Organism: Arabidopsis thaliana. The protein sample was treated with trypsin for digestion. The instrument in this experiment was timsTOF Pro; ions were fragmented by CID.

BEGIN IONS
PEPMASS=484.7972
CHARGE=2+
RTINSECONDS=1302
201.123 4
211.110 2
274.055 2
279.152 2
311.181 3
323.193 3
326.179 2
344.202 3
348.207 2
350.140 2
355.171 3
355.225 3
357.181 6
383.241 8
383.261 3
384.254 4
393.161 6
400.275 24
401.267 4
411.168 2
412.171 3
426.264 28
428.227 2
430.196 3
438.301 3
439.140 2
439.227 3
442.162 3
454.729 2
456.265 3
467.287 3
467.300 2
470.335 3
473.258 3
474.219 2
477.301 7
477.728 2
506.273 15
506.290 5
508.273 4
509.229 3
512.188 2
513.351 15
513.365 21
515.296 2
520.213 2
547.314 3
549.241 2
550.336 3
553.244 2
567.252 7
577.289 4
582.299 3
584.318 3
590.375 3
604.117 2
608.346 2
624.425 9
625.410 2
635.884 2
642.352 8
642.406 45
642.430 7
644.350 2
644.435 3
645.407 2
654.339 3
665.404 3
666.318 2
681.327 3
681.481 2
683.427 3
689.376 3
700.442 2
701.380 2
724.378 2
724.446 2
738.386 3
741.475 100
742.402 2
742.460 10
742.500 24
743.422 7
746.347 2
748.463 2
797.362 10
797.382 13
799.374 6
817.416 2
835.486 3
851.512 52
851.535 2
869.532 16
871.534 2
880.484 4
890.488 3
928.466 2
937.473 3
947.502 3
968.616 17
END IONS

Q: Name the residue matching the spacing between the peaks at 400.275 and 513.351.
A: The spacing comes out at 113.076. That corresponds to leucine or isoleucine (L/I), residue mass 113.084.

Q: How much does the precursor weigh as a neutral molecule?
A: Computed: 967.580 Da. Method: (m/z − 1.00728) × 2.

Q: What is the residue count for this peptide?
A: The peptide has 8 residues.

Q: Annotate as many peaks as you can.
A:
400.28 y3 +PKR
513.35 y4 +I
642.41 y5 +E
741.48 y6 +V
869.53 y7 +Q
383.24 y3-NH3
724.45 y6-NH3
851.54 y7-H2O
426.26 y7-H2O++
211.11 b2-NH3
439.23 b4-NH3
357.18 int(QVE)

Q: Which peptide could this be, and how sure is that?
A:
* VQVEIPKR, 99%